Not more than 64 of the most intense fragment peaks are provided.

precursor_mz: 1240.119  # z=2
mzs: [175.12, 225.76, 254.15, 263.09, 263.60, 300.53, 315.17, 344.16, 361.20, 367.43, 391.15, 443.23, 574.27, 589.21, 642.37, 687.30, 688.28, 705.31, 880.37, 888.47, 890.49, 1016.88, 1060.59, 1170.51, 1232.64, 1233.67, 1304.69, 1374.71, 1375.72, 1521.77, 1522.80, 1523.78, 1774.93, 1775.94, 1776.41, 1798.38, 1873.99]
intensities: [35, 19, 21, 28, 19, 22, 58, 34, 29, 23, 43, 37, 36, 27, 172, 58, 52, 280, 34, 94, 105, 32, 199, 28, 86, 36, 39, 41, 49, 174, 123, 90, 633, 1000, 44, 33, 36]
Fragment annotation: y1 (175.12), VPG internal (254.15), b2 (263.09), TNV internal (315.17), QTN internal (344.16), y2 (361.20), b3 (391.15), QTNV internal (443.23), b5-17 (589.21), y5 (642.37), b6-18 (687.30), b6-17 (688.28), b6 (705.31), y7 (890.49), y9 (1060.59), y11 (1232.64), y13 (1374.71), y14 (1521.77), y17 (1774.93), y17 M+1 (1775.94), y18 (1873.99)
Shortlist:
1. MMQTNVPGVFAAGDAVTFPLAWR | 0.99
Calculated mass: 2478.2188 Da
Explained intensity: 81%
Protein match: Apoptosis-inducing factor 3 (AIFM3, Q96NN9)
Position in protein: 454-476
Protein's organism: Homo sapiens

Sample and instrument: Species sampled: Homo sapiens. Protein cleavage by trypsin. For these spectra the fragmentation method was HCD.